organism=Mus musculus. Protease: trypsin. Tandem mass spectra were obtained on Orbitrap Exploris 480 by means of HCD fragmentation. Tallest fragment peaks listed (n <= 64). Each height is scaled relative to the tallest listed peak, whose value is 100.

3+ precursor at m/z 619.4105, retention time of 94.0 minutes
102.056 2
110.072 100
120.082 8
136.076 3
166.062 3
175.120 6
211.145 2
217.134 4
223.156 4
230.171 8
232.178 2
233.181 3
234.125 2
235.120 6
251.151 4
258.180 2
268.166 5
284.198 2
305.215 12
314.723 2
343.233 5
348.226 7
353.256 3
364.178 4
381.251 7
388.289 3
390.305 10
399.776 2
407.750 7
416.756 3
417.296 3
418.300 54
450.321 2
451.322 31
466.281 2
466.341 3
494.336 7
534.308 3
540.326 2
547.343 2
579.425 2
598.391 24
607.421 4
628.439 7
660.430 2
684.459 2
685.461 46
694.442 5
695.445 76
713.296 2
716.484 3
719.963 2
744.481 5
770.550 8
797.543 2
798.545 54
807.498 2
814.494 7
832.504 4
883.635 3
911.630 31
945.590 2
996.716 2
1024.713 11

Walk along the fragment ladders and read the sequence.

From precursor m/z 619.4105 and charge 3+, the neutral mass comes to 1855.210 Da.

y ions: C-terminus first, starting mass water plus a proton (19.018):
y1 451.322: +432.304 = K(+304.21)
y2 598.391: +147.069 = F
y3 695.445: +97.054 = P
y4 832.504: +137.059 = H
y5 945.590: +113.086 = L/I
Subtracting the last y ion from MH+: 910.63 = a gap that this step does not resolve

b series, reading in from the N-terminus, initial value a proton (1.007):
b1 418.300: +417.293 = L/I with the terminal +304.21
b3 628.439: +210.139 = a gap (could be L/I + P, in either order)
b4 685.461: +57.022 = G
b5 798.545: +113.084 = L/I
b6 911.630: +113.085 = L/I
b7 1024.713: +113.083 = L/I

Putting the steps together: (tmtpro)-L[210.139 Da]GLLLHPFK(tmtpro). This is not a full sequence. Any L could be I.

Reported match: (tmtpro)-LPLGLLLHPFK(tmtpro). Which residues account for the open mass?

PL weighs 210.137, for the gap of 210.139.
Its calculated mass is 1855.194 Da, and the precursor gives 1855.210.

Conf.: 99%
Peak identities: y1 451.322 | y2 598.391 | y3 695.445 | y3²⁺ 348.226 | y4 832.504 | y4²⁺ 416.756 | y5 945.590 | y10²⁺ 719.963 | b1 418.300 | b3 628.439 | b4 685.461 | b5 798.545 | b6 911.630 | b7 1024.713 | y4-H2O 814.494 | b10-H2O²⁺ 694.442 | a1 390.305 | a5 770.550 | a6 883.635 | a7 996.716 | internal PL 211.145 | internal LH-CO 223.156 | internal HP 235.120 | internal LH 251.151 | internal PLG 268.166 | internal LGL 284.198 | internal PLGL 381.251 | internal PLGLL 494.336 | internal PLGLLL 607.421 | imm(H) 110.072 | imm(F) 120.082 | whole tag 305.215